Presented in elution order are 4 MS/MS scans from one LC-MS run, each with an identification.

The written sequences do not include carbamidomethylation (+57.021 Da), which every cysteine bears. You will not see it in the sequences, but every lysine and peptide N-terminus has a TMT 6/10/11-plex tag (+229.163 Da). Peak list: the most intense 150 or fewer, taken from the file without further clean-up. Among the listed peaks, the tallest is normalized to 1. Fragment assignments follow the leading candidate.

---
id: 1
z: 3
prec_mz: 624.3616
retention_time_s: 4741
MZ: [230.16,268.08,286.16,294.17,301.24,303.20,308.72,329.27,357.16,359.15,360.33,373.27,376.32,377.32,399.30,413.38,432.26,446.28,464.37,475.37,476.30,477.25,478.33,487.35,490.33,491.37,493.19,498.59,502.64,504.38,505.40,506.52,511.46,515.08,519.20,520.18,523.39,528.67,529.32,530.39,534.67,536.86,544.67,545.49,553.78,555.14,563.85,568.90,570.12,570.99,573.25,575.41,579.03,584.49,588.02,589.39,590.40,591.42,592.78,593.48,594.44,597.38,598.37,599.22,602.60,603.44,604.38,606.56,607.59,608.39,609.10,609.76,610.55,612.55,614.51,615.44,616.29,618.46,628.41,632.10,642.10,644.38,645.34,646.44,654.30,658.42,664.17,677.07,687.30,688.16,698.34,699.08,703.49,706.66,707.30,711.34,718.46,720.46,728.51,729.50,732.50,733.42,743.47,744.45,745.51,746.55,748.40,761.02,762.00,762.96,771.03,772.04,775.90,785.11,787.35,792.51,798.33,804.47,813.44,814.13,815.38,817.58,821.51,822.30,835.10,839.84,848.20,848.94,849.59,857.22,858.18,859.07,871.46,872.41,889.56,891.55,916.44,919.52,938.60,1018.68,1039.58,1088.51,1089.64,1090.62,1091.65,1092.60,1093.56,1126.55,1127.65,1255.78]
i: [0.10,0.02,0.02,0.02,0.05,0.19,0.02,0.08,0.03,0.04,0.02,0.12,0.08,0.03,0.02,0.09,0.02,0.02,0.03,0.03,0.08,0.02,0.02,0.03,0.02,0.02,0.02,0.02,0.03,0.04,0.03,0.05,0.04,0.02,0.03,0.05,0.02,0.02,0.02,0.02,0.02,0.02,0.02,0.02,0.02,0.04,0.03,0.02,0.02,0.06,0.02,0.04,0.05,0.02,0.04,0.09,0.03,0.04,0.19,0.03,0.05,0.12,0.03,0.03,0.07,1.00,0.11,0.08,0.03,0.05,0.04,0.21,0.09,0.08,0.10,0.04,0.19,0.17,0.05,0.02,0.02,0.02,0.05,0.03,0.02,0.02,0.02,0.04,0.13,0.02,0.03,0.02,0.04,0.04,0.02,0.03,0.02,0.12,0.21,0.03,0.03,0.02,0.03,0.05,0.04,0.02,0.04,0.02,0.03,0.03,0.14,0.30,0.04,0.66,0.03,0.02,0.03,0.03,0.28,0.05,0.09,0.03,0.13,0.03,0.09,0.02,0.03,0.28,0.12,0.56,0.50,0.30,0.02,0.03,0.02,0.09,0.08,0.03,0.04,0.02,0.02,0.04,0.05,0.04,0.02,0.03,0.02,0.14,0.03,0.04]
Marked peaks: y3 +GAR (303.20); y5 +SE (519.20); y6 +P (616.29); y7 +A (687.30); y8 +Q (815.38); y9 +T (916.44); y11 +PL (1126.55); y14++ +FLR (772.04); b1 +V (329.27); b2 +F (476.30); b3 +L (589.39); b4++ +R (373.27); b8++ (592.78); b9 +A (1255.78); b11++ +PS (720.46); b12++ +E (785.11); b13++ +G (813.44); b14++ +A (848.94); b4-NH3 (728.51); a1 (301.24); precursor-H2O+++ (618.46); b2 M+1 (477.25); b3 M+1 (590.40); y7 M+1 (688.16); b4-NH3 M+1 (729.50); y11 M+1 (1127.65)
Best hit: VFLRPLTQAPSEGAR [99%]
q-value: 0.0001

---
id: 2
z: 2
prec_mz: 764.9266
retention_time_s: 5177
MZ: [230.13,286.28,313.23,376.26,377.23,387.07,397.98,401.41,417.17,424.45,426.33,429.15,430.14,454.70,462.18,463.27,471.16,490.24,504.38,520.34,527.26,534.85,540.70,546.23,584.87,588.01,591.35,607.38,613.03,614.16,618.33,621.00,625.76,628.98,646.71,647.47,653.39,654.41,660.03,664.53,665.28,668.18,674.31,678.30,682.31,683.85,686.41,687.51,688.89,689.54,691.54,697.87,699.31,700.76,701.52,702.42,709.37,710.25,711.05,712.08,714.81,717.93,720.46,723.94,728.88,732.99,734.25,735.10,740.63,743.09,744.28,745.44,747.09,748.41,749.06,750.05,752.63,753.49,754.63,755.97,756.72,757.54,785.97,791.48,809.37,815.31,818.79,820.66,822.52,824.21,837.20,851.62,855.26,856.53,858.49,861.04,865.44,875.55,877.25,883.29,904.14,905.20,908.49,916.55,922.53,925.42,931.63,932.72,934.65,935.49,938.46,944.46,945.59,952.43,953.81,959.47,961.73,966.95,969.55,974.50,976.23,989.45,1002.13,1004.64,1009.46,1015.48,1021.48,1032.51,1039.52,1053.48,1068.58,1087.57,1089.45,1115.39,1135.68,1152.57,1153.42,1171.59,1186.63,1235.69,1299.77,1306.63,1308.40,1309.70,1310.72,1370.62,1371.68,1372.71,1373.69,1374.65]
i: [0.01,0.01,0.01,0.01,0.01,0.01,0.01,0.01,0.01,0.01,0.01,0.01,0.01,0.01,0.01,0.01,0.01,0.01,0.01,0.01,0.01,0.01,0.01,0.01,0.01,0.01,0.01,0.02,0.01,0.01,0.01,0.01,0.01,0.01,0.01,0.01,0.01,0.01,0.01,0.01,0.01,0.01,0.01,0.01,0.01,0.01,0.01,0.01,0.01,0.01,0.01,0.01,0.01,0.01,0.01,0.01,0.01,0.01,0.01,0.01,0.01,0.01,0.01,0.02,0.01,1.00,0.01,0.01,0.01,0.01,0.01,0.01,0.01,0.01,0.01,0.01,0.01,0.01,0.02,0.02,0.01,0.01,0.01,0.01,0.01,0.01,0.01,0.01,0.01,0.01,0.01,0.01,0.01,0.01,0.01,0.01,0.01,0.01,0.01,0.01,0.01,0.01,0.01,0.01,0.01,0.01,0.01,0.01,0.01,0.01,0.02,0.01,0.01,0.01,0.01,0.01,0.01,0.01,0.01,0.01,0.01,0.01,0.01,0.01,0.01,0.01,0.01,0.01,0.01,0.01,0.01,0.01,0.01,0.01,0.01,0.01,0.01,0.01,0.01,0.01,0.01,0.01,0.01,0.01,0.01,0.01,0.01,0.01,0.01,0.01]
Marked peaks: none made
Best hit: M[+15.9949]LTSMLSGSK [90%]
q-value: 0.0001

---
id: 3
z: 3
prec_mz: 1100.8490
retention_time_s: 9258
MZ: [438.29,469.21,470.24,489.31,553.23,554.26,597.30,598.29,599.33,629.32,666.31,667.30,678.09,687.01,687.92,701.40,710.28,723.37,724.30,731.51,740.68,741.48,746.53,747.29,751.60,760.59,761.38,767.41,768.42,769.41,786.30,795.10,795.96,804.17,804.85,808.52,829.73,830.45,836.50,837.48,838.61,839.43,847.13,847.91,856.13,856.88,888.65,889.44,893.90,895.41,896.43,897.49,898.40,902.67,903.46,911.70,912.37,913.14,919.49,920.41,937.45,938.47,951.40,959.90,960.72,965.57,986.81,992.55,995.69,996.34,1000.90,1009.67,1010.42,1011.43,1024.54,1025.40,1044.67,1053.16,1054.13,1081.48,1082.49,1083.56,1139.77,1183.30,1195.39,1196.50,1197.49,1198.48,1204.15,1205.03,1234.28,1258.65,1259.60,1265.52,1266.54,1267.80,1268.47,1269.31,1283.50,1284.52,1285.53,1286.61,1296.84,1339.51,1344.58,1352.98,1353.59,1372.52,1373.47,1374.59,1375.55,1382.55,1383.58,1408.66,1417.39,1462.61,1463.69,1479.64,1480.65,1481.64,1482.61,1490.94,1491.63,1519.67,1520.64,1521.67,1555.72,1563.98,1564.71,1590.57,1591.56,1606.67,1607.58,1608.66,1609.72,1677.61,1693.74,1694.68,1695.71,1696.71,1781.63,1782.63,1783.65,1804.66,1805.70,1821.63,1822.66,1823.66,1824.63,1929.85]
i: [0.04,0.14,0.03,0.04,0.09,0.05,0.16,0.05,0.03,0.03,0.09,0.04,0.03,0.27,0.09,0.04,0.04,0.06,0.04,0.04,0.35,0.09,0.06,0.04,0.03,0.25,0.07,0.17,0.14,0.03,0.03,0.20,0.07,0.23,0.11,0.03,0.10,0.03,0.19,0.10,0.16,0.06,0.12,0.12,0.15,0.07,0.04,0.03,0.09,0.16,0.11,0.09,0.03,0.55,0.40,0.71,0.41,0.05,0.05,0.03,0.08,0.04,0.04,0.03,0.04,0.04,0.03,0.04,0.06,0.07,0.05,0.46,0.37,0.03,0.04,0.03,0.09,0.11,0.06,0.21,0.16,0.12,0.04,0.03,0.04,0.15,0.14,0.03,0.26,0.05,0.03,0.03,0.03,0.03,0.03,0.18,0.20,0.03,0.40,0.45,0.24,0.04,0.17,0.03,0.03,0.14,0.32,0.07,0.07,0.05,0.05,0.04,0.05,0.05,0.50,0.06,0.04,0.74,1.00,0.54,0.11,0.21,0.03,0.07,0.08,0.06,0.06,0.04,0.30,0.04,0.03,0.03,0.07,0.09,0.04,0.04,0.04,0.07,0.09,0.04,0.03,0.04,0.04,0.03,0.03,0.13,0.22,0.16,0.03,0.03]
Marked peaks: y3 +FFR (469.21); y4 +Q (597.30); y5 +L (710.28); y6 +G (767.41); y7 +Q (895.41); y8 +E (1024.54); y9 +G (1081.48); y10 +D (1196.50); y11 +S (1283.50); y12 +V (1382.55); y13 +P (1479.64); y13++ (740.68); y14 +Q (1607.58); y14++ (804.85); y15 +S (1694.68); y16 +S (1781.63); b2 +AH (438.29); b3 +D (553.23); b4 +L (666.31); b5 +G (723.37); b6 +I (836.50); b7 +T (937.45); b10 +CCD (1372.52); b10++ (687.01); b11 +F (1519.67); b11++ (760.59); b12 +S (1606.67); b13 +S (1693.74); b14 +Q (1821.63); b14++ (911.70); b15++ +P (959.90); b16++ +V (1009.67); b17++ +S (1053.16); b21++ (1267.80); b23++ +GL (1352.98); y11-H2O (1265.52); b7-H2O (919.49); y3 M+1 (470.24); y4 M+1 (598.29); b4 M+1 (667.30); b5 M+1 (724.30); b6 M+1 (837.48); y7 M+1 (896.43); b7-H2O M+1 (920.41); b7 M+1 (938.47); y8 M+1 (1025.40); y9 M+1 (1082.49); y10 M+1 (1197.49); y16 M+1 (1782.63)
Best hit: AHDLGITCCDFSSQPVSDGEQGLQFFR [99%]
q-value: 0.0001

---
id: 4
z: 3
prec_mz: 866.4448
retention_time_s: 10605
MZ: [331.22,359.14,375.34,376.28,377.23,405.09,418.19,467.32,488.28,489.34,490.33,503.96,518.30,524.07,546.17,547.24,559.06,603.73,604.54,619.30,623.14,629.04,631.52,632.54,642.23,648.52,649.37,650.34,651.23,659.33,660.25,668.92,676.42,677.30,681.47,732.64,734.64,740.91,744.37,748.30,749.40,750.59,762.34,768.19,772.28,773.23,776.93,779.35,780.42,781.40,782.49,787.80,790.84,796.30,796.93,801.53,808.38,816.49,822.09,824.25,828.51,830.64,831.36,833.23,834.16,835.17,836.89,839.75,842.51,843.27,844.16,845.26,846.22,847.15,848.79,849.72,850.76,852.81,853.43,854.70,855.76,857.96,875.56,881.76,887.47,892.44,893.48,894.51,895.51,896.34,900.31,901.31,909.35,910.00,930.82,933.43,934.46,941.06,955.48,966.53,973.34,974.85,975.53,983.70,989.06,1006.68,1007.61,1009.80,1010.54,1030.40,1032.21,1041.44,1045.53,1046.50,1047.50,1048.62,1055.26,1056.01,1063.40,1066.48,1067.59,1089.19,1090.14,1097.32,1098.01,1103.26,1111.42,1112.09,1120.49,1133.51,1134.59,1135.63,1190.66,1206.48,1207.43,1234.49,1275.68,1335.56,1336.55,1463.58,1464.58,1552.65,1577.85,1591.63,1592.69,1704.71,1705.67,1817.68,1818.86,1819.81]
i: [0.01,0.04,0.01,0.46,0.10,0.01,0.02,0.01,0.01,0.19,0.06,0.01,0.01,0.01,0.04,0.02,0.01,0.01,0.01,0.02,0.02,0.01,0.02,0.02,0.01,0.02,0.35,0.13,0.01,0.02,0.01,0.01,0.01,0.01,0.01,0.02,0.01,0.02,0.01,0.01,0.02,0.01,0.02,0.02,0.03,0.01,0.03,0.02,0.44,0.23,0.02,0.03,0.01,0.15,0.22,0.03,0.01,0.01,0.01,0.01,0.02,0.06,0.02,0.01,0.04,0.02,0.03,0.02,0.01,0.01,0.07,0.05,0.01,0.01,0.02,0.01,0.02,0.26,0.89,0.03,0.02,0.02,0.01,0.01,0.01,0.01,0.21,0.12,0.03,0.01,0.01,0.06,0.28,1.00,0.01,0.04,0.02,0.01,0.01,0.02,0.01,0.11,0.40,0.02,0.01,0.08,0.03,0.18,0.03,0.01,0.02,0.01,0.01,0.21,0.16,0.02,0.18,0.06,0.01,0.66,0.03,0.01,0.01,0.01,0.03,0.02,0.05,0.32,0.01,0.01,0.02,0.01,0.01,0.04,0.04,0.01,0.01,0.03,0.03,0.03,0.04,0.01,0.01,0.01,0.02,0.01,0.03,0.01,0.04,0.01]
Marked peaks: y1 +K (376.28); y2 +I (489.34); y3 +C (649.37); y4 +M (780.42); y5 +I (893.48); y6 +L (1006.68); y7 +Q (1134.59); b6 (933.43); b7 +I (1046.50); b8 +C (1206.48); b9 +E (1335.56); b10 +Q (1463.58); b11++ +Q (796.30); b12++ +L (852.81); b13++ +I (909.35); b14++ +M (974.85); b15++ +C (1055.26); b9-H2O++ (659.33); y1 M+1 (377.23); y2 M+1 (490.33); y3 M+1 (650.34); y4 M+1 (781.40); y5 M+1 (894.51); b6 M+1 (934.46); y6 M+1 (1007.61); b7 M+1 (1047.50); y7 M+1 (1135.63); b8 M+1 (1207.43); b9 M+1 (1336.55)
Best hit: EPYENAICEQQLIMCIK [99%]
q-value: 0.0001

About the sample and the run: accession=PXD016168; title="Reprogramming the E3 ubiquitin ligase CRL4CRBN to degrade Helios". Derived from Homo sapiens. Sample conditions: run type: fraction series; strain: Jurkat; material: cells; health: T-cell acute lymphoblastic leukemia cell line; time: 4 hours; tmt channels: vehicle (DMSO) x3, ALV1 1 µM, ALV2 1 µM; fraction: 6. Enzyme used for proteolysis: trypsin. Instrument used: Orbitrap Fusion Lumos. Fragmentation used: CID. MS2 resolution: low (0.5 m/z tolerance).